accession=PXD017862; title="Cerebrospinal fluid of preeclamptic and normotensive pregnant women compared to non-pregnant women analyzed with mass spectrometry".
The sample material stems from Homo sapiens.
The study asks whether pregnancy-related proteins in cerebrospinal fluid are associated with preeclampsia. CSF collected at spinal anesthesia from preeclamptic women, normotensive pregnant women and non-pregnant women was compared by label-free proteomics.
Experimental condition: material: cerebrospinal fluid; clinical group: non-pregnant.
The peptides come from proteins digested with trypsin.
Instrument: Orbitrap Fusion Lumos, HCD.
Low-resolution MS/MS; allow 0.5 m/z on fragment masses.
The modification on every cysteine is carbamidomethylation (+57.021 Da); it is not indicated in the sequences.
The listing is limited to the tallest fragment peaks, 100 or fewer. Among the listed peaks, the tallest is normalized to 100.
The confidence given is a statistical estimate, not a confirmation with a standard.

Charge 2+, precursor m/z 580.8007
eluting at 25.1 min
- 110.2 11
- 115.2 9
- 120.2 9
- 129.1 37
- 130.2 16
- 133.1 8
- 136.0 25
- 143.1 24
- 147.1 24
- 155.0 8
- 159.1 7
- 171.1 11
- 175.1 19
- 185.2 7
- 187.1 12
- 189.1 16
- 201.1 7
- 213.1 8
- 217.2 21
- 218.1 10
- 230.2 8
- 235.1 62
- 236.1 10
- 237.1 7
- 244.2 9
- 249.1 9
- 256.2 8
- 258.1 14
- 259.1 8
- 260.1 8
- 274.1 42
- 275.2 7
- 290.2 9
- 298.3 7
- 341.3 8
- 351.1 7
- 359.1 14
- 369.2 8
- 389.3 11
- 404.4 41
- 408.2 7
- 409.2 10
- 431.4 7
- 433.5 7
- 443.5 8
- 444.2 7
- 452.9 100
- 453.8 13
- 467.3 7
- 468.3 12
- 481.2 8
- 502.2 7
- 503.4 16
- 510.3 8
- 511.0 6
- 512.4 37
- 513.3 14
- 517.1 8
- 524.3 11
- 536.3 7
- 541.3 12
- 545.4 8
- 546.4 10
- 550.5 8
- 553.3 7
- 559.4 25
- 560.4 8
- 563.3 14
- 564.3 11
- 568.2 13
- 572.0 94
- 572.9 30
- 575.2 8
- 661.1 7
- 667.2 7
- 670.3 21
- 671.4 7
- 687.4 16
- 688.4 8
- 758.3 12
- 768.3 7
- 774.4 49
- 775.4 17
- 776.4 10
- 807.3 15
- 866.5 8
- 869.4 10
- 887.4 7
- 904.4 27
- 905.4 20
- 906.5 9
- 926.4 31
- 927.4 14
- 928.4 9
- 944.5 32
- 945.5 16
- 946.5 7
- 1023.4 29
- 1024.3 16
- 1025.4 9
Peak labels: 175.1: y1; 189.1: a2; 217.2: b2; 256.2: b3-H2O; 274.1: b3; 290.2: y2; 359.1: a4; 369.2: b4-H2O; 389.3: y3; 502.2: y4; 541.3: y5-H2O; 559.4: y5; 560.4: y5+i; 572.0: precursor-H2O^2; 687.4: y6; 688.4: y6+i; 774.4: y7; 775.4: y7+i; 887.4: y8; 944.5: y9; 945.5: y9+i
Peptide: SEGLSQGLVDR
Confidence: 0.99
Calculated monoisotopic mass: 1159.5833 Da; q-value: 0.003; Protein's organism: Homo sapiens; Observed mass: 1159.587 Da; Peptide ends: one end was not made by the enzyme; Residues whose order the peaks leave open: S1-E2